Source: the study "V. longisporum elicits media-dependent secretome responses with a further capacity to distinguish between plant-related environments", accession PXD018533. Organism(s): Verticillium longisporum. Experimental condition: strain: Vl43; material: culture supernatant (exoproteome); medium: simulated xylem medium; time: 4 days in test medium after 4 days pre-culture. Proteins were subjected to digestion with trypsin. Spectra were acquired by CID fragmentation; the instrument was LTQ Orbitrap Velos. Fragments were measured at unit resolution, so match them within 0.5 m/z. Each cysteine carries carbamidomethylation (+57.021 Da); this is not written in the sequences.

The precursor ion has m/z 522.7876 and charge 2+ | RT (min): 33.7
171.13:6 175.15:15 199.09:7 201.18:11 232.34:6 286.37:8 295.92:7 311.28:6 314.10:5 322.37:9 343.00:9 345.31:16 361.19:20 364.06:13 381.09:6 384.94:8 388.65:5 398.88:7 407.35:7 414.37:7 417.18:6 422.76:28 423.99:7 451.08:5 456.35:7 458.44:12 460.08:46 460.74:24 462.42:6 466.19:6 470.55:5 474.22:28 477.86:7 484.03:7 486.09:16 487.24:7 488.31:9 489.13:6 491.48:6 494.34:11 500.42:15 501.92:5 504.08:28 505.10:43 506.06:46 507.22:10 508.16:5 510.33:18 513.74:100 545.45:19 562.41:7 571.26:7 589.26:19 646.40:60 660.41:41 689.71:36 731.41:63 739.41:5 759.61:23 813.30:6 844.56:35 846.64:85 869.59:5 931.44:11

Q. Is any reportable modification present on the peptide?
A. No, nothing to report.

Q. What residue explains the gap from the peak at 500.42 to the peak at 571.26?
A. A residue mass of 71.04, that of alanine (A), matches the observed gap of 70.84.

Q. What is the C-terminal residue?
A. Residue: arginine (R).

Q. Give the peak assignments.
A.
m/z 513.74: p-H2O 2+
m/z 731.41: y7
m/z 660.41: y6
m/z 844.56: y8
m/z 422.76: y8 2+
m/z 474.22: y4
m/z 545.45: y5
m/z 345.31: y3
m/z 500.42: b5
m/z 175.15: y1
m/z 931.44: y9
m/z 201.18: b2
m/z 286.37: a3
m/z 456.35: y4-H2O
m/z 571.26: b6

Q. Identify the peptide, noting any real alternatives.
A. ISLADAEAVR
Assignment confidence: almost certain